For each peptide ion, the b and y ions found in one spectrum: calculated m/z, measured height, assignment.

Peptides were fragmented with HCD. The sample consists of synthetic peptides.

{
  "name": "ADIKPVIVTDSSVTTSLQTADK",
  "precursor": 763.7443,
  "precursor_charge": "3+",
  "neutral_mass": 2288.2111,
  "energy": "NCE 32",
  "masses": [147.113, 187.071, 262.140, 300.155, 333.177, 338.187, 369.231, 418.766, 428.250, 432.227, 434.225, 469.289, 525.303, 526.803, 532.285, 562.283, 570.319, 624.372, 663.369, 675.367, 713.893, 737.456, 762.399, 833.431, 836.524, 863.447, 882.965, 928.504, 931.491, 937.572, 964.495, 1052.599, 1063.563, 1072.060, 1139.631, 1150.595, 1226.663, 1237.627, 1325.731, 1352.654, 1426.779],
  "heights": [67, 4, 22, 8, 18, 4, 19, 28, 7, 16, 48, 13, 5, 3, 4, 34, 13, 41, 14, 36, 8, 52, 54, 11, 61, 67, 3, 16, 6, 14, 100, 9, 13, 6, 8, 13, 11, 11, 3, 8, 2],
  "annotation": ["y1", "b2", "y2", "b3", "y3", "y6^2+", "b7^2+", "b8^2+", "b4", "y8^2+", "y4", "b9^2+", "b5", "b10^2+", "y10^2+", "y5", "b11^2+", "b6", "b13^2+", "y6", "b14^2+", "b7", "y7", "y16^2+", "b8", "y8", "y17^2+", "b18^2+", "y18^2+", "b9", "y9", "b10", "y10", "b21^2+", "b11", "y11", "b12", "y12", "b13", "y13", "b14"]
}

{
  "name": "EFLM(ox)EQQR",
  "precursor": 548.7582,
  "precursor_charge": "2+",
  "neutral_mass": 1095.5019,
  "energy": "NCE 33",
  "masses": [175.119, 277.118, 303.178, 354.161, 390.202, 410.703, 431.236, 484.237, 560.279, 707.314, 820.398, 922.398, 967.467],
  "heights": [61, 31, 25, 14, 4, 12, 40, 3, 100, 85, 55, 5, 3],
  "annotation": ["y1", "b2", "y2", "y5^2+", "b3", "y6^2+", "y3", "y7^2+", "y4", "y5", "y6", "b7", "y7"]
}

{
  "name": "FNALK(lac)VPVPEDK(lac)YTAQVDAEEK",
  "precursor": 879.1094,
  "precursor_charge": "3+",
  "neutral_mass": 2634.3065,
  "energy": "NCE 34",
  "masses": [147.113, 262.119, 276.155, 333.156, 405.198, 446.240, 476.235, 591.262, 646.356, 690.330, 745.424, 818.389, 842.477, 847.891, 889.426, 941.545, 990.474, 1153.537, 1353.653, 1468.680, 1597.723, 1694.776],
  "heights": [27, 41, 27, 62, 12, 18, 42, 56, 46, 36, 52, 39, 10, 59, 69, 16, 100, 70, 15, 24, 8, 20],
  "annotation": ["y1", "b2", "y2", "b3", "y3", "b4", "y4", "y5", "b5", "y6", "b6", "y7", "b7", "y14^2+", "y8", "b8", "y9", "y10", "y11", "y12", "y13", "y14"]
}

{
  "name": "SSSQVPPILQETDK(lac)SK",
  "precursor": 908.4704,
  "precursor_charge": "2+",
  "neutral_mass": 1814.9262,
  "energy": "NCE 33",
  "masses": [147.113, 175.071, 234.145, 262.103, 390.162, 434.261, 489.230, 549.288, 615.832, 650.336, 664.359, 779.378, 907.437, 1020.521, 1133.605, 1230.658, 1327.710, 1426.779],
  "heights": [4, 14, 2, 2, 22, 6, 13, 2, 4, 5, 63, 7, 7, 13, 4, 15, 100, 3],
  "annotation": ["y1", "b2", "y2", "b3", "b4", "y3", "b5", "y4", "y10^2+", "y5", "y11^2+", "y6", "y7", "y8", "y9", "y10", "y11", "y12"]
}

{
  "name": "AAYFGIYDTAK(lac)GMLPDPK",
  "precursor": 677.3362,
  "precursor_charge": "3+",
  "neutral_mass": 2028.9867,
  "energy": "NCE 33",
  "masses": [143.081, 147.113, 244.166, 306.145, 456.245, 479.257, 510.235, 569.329, 623.319, 700.370, 757.391, 942.448, 957.507, 1244.619],
  "heights": [9, 21, 100, 13, 42, 4, 7, 15, 10, 4, 60, 10, 21, 7],
  "annotation": ["b2", "y1", "y2", "b3", "y4", "y8^2+", "b5", "y5", "b6", "y6", "y7", "b17^2+", "y8", "y11"]
}

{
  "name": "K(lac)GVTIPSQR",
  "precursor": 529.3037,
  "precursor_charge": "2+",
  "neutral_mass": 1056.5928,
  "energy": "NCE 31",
  "masses": [175.119, 244.135, 258.145, 303.178, 334.703, 357.213, 390.210, 458.261, 487.262, 571.345, 600.346, 668.398, 701.394, 755.430, 800.462, 857.484, 883.488],
  "heights": [15, 5, 42, 2, 1, 47, 6, 14, 100, 4, 23, 1, 66, 1, 28, 36, 2],
  "annotation": ["y1", "y4^2+", "b2", "y2", "b6^2+", "b3", "y3", "b4", "y4", "b5", "y5", "b6", "y6", "b7", "y7", "y8", "b8"]
}

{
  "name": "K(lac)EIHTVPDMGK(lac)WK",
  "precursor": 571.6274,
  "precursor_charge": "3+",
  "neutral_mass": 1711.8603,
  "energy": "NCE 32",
  "masses": [147.113, 267.158, 290.658, 333.192, 341.182, 361.189, 390.716, 443.250, 467.229, 533.308, 562.276, 580.309, 590.330, 681.357, 721.370, 780.425, 836.397, 933.450, 992.505, 1133.566],
  "heights": [54, 14, 14, 18, 45, 35, 20, 100, 77, 16, 88, 32, 54, 30, 30, 40, 28, 45, 15, 9],
  "annotation": ["y1", "y3^2+", "b4^2+", "y2", "b5^2+", "y5^2+", "b6^2+", "b3", "y7^2+", "y3", "b9^2+", "b4", "y4", "b5", "y5", "b6", "y6", "y7", "b8", "y9"]
}